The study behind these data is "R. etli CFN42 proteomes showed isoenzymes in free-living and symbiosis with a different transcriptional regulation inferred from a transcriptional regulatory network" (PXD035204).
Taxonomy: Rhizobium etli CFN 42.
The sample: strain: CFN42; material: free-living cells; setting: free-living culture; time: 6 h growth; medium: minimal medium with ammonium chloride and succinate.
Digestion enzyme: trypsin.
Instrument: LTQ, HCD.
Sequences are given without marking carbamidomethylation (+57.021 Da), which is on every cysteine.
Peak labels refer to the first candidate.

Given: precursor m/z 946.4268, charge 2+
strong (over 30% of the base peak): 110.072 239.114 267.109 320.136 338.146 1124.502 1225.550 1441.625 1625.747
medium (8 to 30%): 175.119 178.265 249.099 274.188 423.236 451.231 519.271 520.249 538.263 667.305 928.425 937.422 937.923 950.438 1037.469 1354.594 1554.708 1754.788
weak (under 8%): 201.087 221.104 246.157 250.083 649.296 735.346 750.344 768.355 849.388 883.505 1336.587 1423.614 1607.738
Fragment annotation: b2 267.109 | y13 1441.625 | y15 1625.747 | immonium H 110.072 | b3 338.146 | y11 1225.550 | b3-H2O 320.136 | a2 239.114 | y10 1124.502 | y14 1554.708 | b4 451.231 | y12 1354.594 | b2-H2O 249.099 | y9 1037.469 | p-NH3^2 937.923 | y1 175.119 | y16 1754.788 | p-H2O^2 937.422 | a4 423.236 | y8 950.438 | y4 519.271 | b6 667.305 | b5-H2O 520.249 | b5 538.263 | y13-H2O 1423.614 | y7 849.388 | b6-H2O 649.296 | y15-H2O 1607.738 | y6 735.346 | b7 768.355 | y2 246.157 | y12-H2O 1336.587 | EA internal 201.087 | b7-H2O 750.344
Peptide call: HEALSETSSTNSECLAR - 99%
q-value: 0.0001 | Neutral mass: 1890.839 Da